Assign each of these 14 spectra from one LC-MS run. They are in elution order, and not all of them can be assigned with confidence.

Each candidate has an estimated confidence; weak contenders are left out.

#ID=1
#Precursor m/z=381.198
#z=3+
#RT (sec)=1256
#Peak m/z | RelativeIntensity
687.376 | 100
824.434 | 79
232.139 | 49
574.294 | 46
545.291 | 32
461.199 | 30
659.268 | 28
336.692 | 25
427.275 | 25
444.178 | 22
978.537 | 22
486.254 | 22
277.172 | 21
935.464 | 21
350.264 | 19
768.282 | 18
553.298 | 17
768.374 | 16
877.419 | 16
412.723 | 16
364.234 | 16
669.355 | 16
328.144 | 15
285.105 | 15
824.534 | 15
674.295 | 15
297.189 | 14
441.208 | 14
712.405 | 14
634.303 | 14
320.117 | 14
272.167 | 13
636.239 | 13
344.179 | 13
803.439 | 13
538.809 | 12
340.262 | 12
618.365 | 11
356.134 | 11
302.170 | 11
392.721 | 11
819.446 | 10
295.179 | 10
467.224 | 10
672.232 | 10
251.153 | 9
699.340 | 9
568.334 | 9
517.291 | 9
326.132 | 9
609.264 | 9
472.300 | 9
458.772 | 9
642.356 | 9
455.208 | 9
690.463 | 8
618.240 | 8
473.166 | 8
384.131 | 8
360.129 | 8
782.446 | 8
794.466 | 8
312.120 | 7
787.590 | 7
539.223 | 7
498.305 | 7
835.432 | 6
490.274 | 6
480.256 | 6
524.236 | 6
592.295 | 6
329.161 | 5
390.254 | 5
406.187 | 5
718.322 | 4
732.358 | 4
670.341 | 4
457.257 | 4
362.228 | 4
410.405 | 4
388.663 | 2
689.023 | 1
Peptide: VAM(+15.99)HILNN(+0.98)GR, probability 0.30
Fragment ions:
* 232.139 = y2
* 574.294 = y5
* 687.376 = y6
* 824.434 = y7
* 412.723 = y7 2+
* 455.208 = b4
* 444.178 = y4-NH3
* 670.341 = y6-NH3
* 364.234 = int. HIL

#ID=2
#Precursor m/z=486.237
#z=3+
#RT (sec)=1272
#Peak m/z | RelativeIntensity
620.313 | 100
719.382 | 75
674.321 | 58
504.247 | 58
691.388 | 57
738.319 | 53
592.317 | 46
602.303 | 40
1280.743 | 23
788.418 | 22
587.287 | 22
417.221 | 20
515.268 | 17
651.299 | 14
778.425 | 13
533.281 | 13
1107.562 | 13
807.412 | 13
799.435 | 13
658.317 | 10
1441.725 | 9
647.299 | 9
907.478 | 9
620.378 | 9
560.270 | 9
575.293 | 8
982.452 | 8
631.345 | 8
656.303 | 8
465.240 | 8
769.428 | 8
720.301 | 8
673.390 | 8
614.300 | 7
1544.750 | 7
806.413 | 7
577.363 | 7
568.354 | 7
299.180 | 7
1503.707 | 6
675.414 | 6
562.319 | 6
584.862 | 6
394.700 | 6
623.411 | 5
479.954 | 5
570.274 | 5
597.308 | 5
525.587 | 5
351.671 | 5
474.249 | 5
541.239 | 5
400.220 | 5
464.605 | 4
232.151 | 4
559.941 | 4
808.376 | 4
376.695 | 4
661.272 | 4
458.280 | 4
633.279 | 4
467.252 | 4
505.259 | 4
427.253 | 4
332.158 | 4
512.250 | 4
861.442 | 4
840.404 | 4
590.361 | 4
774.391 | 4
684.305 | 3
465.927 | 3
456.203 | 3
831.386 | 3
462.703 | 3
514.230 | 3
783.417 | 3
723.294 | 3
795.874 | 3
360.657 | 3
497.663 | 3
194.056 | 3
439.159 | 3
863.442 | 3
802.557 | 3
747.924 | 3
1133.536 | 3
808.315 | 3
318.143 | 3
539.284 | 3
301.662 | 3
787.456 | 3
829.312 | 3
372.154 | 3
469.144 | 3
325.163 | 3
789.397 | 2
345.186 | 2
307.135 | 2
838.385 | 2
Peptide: R(+14.02)GAFSSVSM(+15.99)SGGAGR, probability 0.85
Theoretical neutral mass: 1455.6889 Da
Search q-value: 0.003
Fragment ions:
* 417.221 = y5
* 504.247 = y6
* 738.319 = y8
* 299.180 = b3
* 533.281 = b5
* 620.313 = b6
* 719.382 = b7
* 806.413 = b8
* 587.287 = y7-CH4SO
* 633.279 = y7-H2O
* 674.321 = y8-CH4SO
* 720.301 = y8-H2O
* 360.657 = y8-H2O 2+
* 515.268 = b5-H2O
* 602.303 = b6-H2O
* 394.700 = b8-H2O 2+
* 592.317 = a6
* 691.388 = a7

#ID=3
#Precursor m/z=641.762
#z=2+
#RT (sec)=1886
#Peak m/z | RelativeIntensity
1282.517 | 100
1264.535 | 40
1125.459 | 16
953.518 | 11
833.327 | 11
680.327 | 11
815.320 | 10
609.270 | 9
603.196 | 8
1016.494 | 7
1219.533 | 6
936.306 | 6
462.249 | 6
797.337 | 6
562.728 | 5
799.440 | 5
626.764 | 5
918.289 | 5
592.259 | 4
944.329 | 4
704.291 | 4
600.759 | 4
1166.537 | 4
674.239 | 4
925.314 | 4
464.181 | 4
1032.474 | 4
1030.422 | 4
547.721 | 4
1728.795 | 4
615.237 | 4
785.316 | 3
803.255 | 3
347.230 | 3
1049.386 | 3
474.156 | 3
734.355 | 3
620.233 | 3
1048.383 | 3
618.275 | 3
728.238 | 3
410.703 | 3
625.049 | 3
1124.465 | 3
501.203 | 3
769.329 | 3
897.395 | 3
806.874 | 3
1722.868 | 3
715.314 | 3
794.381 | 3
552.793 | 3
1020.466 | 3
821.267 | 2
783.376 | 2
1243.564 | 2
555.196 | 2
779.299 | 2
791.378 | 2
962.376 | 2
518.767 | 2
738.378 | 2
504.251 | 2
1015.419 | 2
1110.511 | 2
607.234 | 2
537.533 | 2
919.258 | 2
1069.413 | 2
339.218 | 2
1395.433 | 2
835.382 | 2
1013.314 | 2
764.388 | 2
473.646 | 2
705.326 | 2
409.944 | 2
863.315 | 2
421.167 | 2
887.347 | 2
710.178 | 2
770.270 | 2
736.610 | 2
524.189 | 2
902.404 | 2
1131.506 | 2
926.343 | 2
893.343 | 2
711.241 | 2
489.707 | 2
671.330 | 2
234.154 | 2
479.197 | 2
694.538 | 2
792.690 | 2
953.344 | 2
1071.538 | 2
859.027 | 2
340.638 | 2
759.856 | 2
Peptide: SAYQEAM(+15.99)DISK plus an aluminium ion in place of three protons (+23.958 Da), site not determined, probability 0.90
Fragment ions:
* 347.230 = y3
* 462.249 = y4
* 680.327 = y6
* 833.327 = y7
* 1124.465 = y9
* 562.728 = y9 2+
* 603.196 = b5
* 674.239 = b6
* 821.267 = b7
* 936.306 = b8
* 1049.386 = b9
* 592.259 = y5-NH3
* 769.329 = y7-CH4SO
* 815.320 = y7-H2O
* 803.255 = b7-H2O
* 918.289 = b8-H2O
* 919.258 = b8-NH3
* 1282.517 = prec

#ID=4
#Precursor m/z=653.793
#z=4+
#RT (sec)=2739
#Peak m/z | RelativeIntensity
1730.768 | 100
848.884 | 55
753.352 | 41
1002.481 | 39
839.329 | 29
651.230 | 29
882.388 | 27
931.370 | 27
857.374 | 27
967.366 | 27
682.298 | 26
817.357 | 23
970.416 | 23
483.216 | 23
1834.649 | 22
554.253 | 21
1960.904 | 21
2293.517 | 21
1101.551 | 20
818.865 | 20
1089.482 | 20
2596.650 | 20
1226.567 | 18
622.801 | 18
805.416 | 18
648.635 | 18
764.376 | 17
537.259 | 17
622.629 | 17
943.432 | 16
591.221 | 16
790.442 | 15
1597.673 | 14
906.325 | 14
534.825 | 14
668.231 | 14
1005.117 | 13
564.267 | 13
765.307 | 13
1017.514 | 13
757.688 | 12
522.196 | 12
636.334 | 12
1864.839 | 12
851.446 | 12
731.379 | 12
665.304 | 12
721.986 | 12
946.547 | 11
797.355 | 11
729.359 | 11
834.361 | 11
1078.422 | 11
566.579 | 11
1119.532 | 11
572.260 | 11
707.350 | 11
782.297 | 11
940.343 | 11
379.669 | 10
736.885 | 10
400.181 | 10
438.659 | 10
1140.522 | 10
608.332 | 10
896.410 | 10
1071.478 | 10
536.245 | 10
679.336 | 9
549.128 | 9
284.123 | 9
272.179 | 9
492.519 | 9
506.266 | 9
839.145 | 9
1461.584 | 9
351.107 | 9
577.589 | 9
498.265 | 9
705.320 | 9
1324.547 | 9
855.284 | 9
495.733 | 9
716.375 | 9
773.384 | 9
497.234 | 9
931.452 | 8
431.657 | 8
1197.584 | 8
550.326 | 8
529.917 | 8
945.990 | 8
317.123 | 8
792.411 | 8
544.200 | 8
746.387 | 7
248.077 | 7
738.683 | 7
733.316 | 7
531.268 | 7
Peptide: AQEAPGQAEPPAAAEVQGAGNENEPR plus an aluminium ion in place of three protons (+23.958 Da), site not determined, probability 0.40
Fragment ions:
* 782.297 = y6
* 839.329 = y7
* 967.366 = y9
* 733.316 = y14 2+
* 817.357 = y16 2+
* 1730.768 = y17
* 400.181 = b4
* 497.234 = b5
* 554.253 = b6
* 753.352 = b8
* 882.388 = b9
* 522.196 = y4-NH3
* 651.230 = y5-NH3
* 1078.422 = y10-NH3
* 857.374 = y17-NH3 2+
* 536.245 = b6-H2O
* 483.216 = int. PGQAE

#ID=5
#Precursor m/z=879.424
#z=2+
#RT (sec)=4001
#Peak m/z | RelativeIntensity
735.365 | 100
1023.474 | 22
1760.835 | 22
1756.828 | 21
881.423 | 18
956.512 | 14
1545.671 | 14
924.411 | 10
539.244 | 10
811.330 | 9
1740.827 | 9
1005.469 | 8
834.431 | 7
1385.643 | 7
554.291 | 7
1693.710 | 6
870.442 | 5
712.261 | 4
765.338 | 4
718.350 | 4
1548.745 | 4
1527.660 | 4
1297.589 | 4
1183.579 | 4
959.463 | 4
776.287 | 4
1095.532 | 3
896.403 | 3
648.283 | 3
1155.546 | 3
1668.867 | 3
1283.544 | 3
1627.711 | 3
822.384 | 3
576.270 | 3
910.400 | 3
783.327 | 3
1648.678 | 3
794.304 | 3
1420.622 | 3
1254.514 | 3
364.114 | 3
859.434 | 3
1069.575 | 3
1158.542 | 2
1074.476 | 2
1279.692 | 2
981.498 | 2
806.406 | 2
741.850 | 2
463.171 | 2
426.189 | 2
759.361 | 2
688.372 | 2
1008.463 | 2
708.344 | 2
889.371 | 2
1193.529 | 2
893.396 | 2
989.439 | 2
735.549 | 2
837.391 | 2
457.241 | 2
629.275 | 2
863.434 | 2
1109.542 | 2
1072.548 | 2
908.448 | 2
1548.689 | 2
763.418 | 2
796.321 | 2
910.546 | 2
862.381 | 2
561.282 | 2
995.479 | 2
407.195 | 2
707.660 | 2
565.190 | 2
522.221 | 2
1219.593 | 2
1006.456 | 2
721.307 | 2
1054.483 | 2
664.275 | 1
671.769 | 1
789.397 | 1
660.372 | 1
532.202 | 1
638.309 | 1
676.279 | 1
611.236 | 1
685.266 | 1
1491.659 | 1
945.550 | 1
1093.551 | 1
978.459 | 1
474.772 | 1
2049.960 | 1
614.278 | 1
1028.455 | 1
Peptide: IVTM(+15.99)DSNFVPVNDKY, probability 0.99
Theoretical neutral mass: 1756.8342 Da
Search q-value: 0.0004
Fragment ions:
* 539.244 = y4
* 638.309 = y5
* 735.365 = y6
* 834.431 = y7
* 981.498 = y8
* 1095.532 = y9
* 1297.589 = y11
* 1545.671 = y13
* 576.270 = b5
* 924.411 = b8
* 1023.474 = b9
* 1219.593 = b11
* 407.195 = y3-H2O
* 522.221 = y4-NH3
* 718.350 = y6-NH3
* 1527.660 = y13-H2O
* 1627.711 = y14-NH3
* 1005.469 = b9-H2O
* 1006.456 = b9-NH3
* 995.479 = a9
* 364.114 = int. TM(+15.99)D
* 457.241 = int. VNDK
* 554.291 = int. PVNDK

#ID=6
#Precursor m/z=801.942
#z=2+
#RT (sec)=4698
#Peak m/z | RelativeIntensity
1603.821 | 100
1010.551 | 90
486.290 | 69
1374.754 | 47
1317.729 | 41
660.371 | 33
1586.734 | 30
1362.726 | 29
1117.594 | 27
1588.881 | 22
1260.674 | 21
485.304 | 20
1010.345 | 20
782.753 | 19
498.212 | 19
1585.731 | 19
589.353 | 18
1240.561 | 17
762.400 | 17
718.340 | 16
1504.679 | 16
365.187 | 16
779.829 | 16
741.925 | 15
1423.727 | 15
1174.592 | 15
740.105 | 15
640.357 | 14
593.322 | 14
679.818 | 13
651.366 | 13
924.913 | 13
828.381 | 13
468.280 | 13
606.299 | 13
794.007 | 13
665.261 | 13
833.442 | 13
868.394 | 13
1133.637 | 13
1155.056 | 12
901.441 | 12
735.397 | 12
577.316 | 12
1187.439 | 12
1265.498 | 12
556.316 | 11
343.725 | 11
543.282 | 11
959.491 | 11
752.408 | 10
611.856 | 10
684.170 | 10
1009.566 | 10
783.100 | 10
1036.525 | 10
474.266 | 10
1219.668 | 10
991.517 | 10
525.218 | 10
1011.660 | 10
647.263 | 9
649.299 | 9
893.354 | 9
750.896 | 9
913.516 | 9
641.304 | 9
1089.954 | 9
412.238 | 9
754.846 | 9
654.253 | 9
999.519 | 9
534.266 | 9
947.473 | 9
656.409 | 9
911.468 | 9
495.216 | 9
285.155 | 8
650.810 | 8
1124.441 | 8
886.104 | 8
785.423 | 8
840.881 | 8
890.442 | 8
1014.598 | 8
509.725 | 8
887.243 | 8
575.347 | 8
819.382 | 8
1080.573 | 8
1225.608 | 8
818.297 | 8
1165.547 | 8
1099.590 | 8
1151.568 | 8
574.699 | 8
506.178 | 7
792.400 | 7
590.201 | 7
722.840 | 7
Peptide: EVGPPLPQEAVPLQ(+0.98)K, probability 0.45
Fragment ions:
* 486.290 = y4
* 656.409 = y6
* 913.516 = y8
* 1010.551 = y9
* 1317.729 = y12
* 1374.754 = y13
* 593.322 = b6
* 947.473 = b9
* 1117.594 = b11
* 468.280 = y4-H2O
* 365.187 = b4-H2O
* 1099.590 = b11-H2O

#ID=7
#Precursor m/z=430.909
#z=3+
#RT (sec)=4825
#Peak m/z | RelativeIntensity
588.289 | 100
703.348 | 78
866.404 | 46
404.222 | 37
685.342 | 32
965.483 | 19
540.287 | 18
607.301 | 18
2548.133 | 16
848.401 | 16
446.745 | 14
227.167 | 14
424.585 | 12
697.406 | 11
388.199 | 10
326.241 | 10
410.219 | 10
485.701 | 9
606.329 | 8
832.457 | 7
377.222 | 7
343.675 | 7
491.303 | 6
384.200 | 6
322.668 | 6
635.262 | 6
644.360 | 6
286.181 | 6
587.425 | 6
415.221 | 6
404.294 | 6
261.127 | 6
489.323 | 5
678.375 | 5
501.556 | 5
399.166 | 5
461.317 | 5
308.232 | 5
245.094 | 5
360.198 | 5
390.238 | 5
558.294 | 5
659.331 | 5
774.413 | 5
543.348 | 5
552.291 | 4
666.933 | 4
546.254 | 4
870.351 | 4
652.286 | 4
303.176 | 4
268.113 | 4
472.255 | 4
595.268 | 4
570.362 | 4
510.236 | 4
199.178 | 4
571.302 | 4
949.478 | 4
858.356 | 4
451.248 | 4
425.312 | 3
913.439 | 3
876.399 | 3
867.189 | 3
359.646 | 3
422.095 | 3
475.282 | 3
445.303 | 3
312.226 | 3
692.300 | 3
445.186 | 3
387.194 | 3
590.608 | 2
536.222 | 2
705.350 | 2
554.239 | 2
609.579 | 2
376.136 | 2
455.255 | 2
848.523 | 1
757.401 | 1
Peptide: LLVVYPW(+15.99)TQR, probability 0.65; or LLVVYP(+15.99)WTQR, probability 0.10
Same sequence; the site is what is uncertain.
Fragment ions (first sequence):
* 303.176 = y2
* 404.222 = y3
* 703.348 = y5
* 866.404 = y6
* 965.483 = y7
* 326.241 = b3
* 425.312 = b4
* 387.194 = y3-NH3
* 588.289 = y4-H2O
* 685.342 = y5-H2O
* 848.401 = y6-H2O
* 308.232 = b3-H2O
* 570.362 = b5-H2O
* 199.178 = a2
* 312.226 = int. LVV

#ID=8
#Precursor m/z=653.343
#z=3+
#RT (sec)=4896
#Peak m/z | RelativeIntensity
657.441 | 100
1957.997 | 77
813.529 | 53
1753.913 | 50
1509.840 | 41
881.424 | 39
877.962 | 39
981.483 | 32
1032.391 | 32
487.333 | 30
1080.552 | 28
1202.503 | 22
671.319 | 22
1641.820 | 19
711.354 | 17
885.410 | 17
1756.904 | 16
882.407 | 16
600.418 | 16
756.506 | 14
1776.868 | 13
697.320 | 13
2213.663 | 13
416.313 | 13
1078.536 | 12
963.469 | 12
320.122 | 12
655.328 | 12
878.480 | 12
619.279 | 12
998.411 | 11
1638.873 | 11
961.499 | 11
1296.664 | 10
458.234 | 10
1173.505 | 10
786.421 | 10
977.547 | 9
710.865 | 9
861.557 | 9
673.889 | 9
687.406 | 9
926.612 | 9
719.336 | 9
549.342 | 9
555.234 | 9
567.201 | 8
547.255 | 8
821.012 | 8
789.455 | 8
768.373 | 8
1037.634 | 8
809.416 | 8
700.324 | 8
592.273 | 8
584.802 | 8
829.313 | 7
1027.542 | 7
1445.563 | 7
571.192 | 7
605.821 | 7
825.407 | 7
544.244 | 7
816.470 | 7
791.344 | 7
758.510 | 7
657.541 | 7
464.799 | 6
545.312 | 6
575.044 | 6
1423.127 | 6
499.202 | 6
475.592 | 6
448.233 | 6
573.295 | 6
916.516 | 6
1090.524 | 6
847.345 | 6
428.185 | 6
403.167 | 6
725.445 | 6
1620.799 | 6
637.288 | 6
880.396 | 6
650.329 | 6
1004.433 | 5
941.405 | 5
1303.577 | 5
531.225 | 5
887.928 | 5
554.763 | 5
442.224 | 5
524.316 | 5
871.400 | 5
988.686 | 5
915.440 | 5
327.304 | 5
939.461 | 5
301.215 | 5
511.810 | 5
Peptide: GFDEYM(+31.99)KELGVGIALRK, probability 0.90
Theoretical neutral mass: 1956.9979 Da
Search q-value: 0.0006
Fragment ions:
* 487.333 = y4
* 600.418 = y5
* 657.441 = y6
* 756.506 = y7
* 813.529 = y8
* 926.612 = y9
* 673.889 = y12 2+
* 1509.840 = y13
* 1638.873 = y14
* 1753.913 = y15
* 320.122 = b3
* 1032.391 = b8
* 1202.503 = b10
* 1037.634 = y10-H2O
* 1957.997 = prec

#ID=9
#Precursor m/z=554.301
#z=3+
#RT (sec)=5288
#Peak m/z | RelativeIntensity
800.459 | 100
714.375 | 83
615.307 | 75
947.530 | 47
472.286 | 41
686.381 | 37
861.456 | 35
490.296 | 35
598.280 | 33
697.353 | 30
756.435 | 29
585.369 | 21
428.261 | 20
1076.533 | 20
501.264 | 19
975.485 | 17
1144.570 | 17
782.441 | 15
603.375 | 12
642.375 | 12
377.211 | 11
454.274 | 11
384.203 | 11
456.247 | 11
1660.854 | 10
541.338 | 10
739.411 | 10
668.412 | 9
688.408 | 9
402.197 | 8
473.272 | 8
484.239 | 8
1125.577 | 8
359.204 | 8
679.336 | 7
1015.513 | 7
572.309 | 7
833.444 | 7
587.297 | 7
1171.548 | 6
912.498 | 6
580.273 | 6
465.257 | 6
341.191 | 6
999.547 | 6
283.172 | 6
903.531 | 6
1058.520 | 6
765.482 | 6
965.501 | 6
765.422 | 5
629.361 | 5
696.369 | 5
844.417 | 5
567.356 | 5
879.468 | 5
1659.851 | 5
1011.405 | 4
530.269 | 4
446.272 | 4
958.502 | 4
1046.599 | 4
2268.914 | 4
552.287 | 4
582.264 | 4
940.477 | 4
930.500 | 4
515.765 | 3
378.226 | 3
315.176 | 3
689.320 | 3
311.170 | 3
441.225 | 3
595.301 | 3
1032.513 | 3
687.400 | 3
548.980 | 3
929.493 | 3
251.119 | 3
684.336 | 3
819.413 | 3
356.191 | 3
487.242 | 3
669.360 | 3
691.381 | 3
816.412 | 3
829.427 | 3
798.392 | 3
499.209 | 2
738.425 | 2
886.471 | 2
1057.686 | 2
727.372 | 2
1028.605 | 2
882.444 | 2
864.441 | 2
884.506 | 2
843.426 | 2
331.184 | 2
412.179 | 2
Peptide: no confident match

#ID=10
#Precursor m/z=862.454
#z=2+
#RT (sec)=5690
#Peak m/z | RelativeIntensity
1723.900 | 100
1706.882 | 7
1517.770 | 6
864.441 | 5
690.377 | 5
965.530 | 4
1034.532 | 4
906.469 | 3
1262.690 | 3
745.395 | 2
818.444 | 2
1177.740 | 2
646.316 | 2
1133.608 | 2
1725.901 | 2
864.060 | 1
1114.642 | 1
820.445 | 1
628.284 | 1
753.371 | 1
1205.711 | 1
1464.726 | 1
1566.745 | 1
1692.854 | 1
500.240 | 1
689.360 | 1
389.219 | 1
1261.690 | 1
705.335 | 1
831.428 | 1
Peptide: SFIDKVQFLEQQNK, probability 0.90
Theoretical neutral mass: 1722.8941 Da
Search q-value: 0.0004
Fragment ions:
* 389.219 = y3
* 646.316 = y5
* 906.469 = y7
* 1034.532 = y8
* 1133.608 = y9
* 1261.690 = y10
* 745.395 = y12 2+
* 690.377 = b6
* 818.444 = b7
* 500.240 = y4-NH3
* 1723.900 = prec

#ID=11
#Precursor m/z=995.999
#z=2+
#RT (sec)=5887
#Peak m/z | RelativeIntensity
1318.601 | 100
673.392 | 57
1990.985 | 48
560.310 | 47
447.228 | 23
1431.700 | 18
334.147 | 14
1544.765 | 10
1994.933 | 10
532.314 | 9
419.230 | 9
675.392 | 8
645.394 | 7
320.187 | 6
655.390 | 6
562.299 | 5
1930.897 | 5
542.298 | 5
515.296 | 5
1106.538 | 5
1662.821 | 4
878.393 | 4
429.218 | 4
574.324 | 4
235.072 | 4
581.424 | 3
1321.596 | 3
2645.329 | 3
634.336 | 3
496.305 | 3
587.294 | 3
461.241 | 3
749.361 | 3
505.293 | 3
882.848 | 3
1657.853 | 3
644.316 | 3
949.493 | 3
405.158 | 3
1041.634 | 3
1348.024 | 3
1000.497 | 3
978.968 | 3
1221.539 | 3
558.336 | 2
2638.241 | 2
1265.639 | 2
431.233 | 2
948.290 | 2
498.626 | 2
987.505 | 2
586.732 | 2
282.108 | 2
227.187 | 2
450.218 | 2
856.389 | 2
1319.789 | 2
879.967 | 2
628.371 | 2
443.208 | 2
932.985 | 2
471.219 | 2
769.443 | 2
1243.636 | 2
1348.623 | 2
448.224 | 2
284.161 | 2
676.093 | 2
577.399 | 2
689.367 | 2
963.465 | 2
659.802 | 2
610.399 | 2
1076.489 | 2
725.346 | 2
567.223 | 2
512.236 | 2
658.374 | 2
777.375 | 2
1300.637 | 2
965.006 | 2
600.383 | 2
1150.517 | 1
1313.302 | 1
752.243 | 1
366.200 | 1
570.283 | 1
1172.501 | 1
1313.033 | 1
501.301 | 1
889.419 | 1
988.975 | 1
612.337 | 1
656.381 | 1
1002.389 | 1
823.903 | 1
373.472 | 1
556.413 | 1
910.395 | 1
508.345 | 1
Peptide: SM(+15.99)VILLPDDIEDESTGLK, probability 0.99
Theoretical neutral mass: 1989.9816 Da
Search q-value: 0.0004
Fragment ions:
* 505.293 = y5
* 634.336 = y6
* 749.361 = y7
* 878.393 = y8
* 1106.538 = y10
* 1221.539 = y11
* 1318.601 = y12
* 659.802 = y12 2+
* 1431.700 = y13
* 1544.765 = y14
* 1657.853 = y15
* 235.072 = b2
* 334.147 = b3
* 447.228 = b4
* 560.310 = b5
* 673.392 = b6
* 1000.497 = b9
* 429.218 = b4-H2O
* 542.298 = b5-H2O
* 655.390 = b6-H2O
* 419.230 = a4
* 532.314 = a5
* 645.394 = a6
* 1990.985 = prec

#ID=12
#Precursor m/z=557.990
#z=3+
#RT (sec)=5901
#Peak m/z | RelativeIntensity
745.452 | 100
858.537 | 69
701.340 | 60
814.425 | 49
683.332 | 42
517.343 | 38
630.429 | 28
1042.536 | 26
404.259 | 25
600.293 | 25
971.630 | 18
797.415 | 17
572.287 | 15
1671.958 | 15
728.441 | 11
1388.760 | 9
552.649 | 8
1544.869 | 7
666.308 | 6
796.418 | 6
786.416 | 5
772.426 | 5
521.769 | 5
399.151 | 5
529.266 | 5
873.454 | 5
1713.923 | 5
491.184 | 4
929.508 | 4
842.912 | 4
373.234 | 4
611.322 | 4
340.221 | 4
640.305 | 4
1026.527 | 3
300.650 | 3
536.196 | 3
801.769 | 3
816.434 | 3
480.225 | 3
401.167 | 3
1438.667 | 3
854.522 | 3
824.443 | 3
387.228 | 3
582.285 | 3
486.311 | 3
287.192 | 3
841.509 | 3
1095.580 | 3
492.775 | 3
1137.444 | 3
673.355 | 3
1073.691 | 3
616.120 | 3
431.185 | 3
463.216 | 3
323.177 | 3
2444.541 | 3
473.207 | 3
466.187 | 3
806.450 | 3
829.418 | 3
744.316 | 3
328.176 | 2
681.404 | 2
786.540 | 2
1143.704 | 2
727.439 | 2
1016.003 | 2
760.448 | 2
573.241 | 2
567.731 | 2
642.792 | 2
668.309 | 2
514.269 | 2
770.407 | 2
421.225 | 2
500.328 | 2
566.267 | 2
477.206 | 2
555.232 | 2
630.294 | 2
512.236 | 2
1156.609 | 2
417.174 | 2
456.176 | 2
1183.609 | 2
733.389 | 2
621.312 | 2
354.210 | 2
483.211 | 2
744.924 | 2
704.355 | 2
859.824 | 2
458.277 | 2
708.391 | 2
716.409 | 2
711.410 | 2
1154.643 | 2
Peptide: M(+15.99)AQTPRLIDGIVLTK, probability 0.50; or MAQTP(+15.99)RLIDGIVLTK, probability 0.05
Same sequence; the site is what is uncertain.
Fragment ions (first sequence):
* 630.429 = y6
* 745.452 = y7
* 858.537 = y8
* 971.630 = y9
* 486.311 = y9 2+
* 727.439 = y13 2+
* 701.340 = b6
* 814.425 = b7
* 1042.536 = b9
* 521.769 = b9 2+
* 841.509 = y8-NH3
* 683.332 = b6-H2O
* 796.418 = b7-H2O
* 1671.958 = prec

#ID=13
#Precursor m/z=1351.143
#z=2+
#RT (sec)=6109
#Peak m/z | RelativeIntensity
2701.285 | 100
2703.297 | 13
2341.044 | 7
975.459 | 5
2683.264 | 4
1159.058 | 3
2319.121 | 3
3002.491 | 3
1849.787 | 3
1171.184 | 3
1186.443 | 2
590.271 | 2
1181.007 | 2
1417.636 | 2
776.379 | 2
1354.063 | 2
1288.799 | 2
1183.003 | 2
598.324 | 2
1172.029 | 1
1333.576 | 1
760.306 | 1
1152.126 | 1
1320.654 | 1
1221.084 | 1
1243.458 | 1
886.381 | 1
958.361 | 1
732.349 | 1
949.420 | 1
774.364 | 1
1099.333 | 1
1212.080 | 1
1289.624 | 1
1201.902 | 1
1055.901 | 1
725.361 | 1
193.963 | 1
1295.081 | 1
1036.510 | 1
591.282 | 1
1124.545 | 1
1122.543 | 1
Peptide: LM(+15.99)SELVSN(+0.98)GVQIYQFPTDDDTIAK, probability 0.45
Fragment ions:
* 975.459 = y9
* 1122.543 = y10
* 1221.084 = y22 2+
* 776.379 = b7
* 1212.080 = y22-H2O 2+
* 2701.285 = prec

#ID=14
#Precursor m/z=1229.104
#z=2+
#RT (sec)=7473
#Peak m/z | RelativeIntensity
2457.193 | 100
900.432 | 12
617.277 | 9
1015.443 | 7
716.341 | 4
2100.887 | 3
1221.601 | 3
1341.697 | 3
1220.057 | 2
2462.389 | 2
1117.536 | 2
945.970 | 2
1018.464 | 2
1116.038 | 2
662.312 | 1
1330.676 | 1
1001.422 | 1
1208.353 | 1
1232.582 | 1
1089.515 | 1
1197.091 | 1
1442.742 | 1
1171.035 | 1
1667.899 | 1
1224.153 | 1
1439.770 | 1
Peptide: LNNN(+0.98)GFEDIVIVIDPSVPEDEK, probability 0.65; or LN(+0.98)NNGFEDIVIVIDPSVPEDEK, probability 0.15; or LNN(+0.98)NGFEDIVIVIDPSVPEDEK, probability 0.10
Same sequence; the site is what is uncertain.
Fragment ions (first sequence):
* 617.277 = y5
* 716.341 = y6
* 900.432 = y8
* 1015.443 = y9
* 1439.770 = y13
* 1667.899 = y15
* 1018.464 = b9
* 1117.536 = b10
* 1442.742 = b13
* 1001.422 = b9-NH3
* 1089.515 = a10
* 2457.193 = prec

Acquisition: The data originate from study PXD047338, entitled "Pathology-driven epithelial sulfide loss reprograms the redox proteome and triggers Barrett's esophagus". The sample derives from Homo sapiens. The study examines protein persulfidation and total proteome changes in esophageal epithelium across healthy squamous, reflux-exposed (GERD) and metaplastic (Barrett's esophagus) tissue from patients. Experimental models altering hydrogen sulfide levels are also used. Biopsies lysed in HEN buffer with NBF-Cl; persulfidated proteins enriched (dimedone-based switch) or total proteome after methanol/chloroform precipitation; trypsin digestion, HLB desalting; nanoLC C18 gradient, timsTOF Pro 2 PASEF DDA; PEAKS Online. The sample: material: esophageal biopsy. Cleavage enzyme: trypsin. These spectra were measured on timsTOF Pro 2.